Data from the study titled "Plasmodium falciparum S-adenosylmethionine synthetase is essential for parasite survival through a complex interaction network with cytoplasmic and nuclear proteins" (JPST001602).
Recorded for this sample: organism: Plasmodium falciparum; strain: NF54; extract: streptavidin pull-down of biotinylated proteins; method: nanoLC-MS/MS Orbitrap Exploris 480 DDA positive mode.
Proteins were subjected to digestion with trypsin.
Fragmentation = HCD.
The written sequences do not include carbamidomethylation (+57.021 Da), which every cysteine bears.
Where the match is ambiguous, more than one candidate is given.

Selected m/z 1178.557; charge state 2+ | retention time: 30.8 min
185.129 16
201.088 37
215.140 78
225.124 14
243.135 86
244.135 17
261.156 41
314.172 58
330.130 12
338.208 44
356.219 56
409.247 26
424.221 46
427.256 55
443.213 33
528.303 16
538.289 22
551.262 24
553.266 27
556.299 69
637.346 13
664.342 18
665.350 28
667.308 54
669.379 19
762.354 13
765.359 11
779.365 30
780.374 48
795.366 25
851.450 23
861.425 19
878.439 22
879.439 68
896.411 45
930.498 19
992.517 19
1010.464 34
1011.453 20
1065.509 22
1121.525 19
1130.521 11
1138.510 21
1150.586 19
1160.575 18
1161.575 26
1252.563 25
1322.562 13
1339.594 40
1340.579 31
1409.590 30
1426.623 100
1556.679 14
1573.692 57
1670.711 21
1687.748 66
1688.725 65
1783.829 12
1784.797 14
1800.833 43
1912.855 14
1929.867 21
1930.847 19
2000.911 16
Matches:
1. EIIAELNFSSNQNTQNEYNK: 99%
Mods: none
Formula: C100H154N28O38
Matched intensity: 67%
Cleavages seen: 17 of 19
Measured neutral mass: 2355.099 Da
What each peak is: 185.13 int(IA), 201.09 int(AE), 215.14 a2, 225.12 b2-H2O, 243.14 b2, 261.16 y2, 314.17 int(IAE), 338.21 b3-H2O, 356.22 b3, 409.25 b4-H2O, 424.22 y3, 427.26 b4, 528.30 a5, 538.29 b5-H2O, 553.27 y4, 556.30 b5, 667.31 y5, 669.38 b6, 795.37 y6, 896.41 y7, 930.50 b8, 1010.46 y8, 1138.51 y9, 1252.56 y10, 1322.56 y11-NH3, 1339.59 y11, 1409.59 y12-NH3, 1426.62 y12, 1556.68 y13-NH3, 1573.69 y13, 1670.71 y14-NH3, 1687.75 y14, 1800.83 y15, 1912.86 y16-NH3, 1929.87 y16, 2000.91 y17